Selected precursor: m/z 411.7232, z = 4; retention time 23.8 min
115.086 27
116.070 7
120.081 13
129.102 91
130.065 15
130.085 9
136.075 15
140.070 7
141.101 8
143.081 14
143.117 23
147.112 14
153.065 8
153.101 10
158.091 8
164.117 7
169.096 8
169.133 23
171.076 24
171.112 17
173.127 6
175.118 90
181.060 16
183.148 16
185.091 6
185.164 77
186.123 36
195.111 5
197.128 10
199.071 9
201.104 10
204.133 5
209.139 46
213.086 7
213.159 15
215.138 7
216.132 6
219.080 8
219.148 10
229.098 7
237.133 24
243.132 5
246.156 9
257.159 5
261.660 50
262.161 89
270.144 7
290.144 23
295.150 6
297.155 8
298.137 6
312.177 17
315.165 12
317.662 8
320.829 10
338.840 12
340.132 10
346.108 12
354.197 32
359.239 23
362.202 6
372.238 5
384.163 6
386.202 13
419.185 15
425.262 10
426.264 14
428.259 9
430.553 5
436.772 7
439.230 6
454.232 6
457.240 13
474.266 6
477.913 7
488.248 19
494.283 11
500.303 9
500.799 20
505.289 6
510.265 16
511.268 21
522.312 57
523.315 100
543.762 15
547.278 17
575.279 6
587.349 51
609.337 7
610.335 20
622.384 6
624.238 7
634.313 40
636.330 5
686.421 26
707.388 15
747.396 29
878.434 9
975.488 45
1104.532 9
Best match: LVAAGKEPMLSKEDR (99%)
PTMs: none; Calculated mass: 1642.8712 Da; Precursor error: -4.6 ppm; Intensity explained: 31%; Taxon: Nitrospira moscoviensis
Marked peaks:
158.091,y1-NH3
175.118,y1
185.164,a2
213.159,b2
257.159,internal-AGK
262.161,b6-NH3(2+)
290.144,y2
297.155,internal-GKE-H2O
315.165,internal-GKE
317.662,y5(2+)
386.202,internal-AGKE
419.185,y3
430.553,y11(3+)
454.232,y12(3+)
477.913,y13(3+)
488.248,y8(2+)
543.762,y9-H2O(2+)
547.278,y4
634.313,y5
747.396,y6
878.434,y7
975.488,y8
1104.532,y9
Probably co-isolated: HVLDALR (2+, m/z 412.24): b2 237.133, y3 359.239, y4 474.266, y5 587.349, y6 686.421

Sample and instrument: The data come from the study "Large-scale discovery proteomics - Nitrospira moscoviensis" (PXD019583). Taxon: Nitrospira moscoviensis. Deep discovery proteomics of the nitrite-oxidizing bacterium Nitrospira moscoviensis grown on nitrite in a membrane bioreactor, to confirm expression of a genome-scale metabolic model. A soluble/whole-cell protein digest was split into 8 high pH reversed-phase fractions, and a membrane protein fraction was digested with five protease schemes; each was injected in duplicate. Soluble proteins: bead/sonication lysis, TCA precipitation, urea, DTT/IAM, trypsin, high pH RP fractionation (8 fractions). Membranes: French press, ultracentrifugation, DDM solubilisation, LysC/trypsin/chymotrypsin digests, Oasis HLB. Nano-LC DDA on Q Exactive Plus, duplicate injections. Conditions of this sample: run type: fraction series; strain: M-1; genome: NZ_CP011801.1; material: cells; medium: NOB mineral salts medium with nitrite; setting: membrane bioreactor, steady state; extract: soluble protein fraction, high pH reversed-phase fractionated; fraction: high pH fraction 3. Cleavage enzyme: trypsin.